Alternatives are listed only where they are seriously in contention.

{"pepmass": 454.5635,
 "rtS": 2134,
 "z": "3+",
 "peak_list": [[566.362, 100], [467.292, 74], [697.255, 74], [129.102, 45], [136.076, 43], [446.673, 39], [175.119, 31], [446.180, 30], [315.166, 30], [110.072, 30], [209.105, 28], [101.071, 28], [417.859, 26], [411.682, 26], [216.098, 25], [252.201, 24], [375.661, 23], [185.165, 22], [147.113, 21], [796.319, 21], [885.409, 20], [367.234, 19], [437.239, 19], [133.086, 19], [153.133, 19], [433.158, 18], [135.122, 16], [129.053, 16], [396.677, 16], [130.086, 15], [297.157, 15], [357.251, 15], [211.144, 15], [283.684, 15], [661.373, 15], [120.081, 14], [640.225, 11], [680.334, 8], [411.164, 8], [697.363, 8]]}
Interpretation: AHSDGGDGVVSQVK(+6.02) (99%)
PTMs: a heavy SILAC label on K14
Elemental formula: C49[13C]6H90N18O22
Theoretical neutral mass: 1360.6678 Da
Share of listed intensity explained: 47%
Organism: Mus musculus
Observed mass: 1360.669 Da
Annotation: 153.13 [y1], 252.20 [y2], 467.29 [y4], 566.36 [y5], 283.68 [y5++], 209.11 [b2], 411.16 [b4], 640.23 [b7], 697.26 [b8], 796.32 [b9], 135.12 [y1-H2O], 297.16 [int(VSQ-H2O)], 315.17 [int(VSQ)], 101.07 [immonium Q], 110.07 [immonium H]

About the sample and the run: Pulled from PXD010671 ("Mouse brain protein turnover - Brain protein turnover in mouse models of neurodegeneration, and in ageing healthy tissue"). Sample species: Mus musculus. Experimental condition: medium: heavy lysine (13C6-lysine) diet. The protease here was trypsin. Instrument: Q Exactive, HCD.